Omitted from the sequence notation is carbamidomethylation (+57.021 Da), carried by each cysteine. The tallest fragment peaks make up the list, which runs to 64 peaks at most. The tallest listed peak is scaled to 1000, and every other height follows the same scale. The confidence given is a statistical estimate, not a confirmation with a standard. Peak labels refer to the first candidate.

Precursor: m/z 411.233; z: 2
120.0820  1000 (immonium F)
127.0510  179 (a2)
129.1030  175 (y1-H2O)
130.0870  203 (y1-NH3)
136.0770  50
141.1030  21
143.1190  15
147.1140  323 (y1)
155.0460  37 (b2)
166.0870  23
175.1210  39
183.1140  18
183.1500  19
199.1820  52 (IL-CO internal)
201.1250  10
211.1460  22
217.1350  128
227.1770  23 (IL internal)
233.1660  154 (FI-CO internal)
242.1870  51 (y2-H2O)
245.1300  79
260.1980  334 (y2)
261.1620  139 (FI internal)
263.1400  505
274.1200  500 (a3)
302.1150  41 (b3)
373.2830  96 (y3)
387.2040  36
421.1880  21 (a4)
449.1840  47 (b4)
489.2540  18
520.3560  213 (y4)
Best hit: D[-18.0106]GFFILK (prob. 0.85); else something unlisted (prob. 0.15)
Mods: dehydration on D1 | Molecular formula: C42H60N8O9 | Stretches of unproven order: D1-G2

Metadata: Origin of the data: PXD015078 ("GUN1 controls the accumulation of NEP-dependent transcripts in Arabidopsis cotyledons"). The sample comes from Arabidopsis thaliana. Experimental condition: strain: Col-0; genotype: wild type; material: seedlings (cotyledons); treatment: lincomycin; time: 6 days after sowing; extract: soluble protein fraction. Enzyme used for proteolysis: trypsin. MS used: Q Exactive.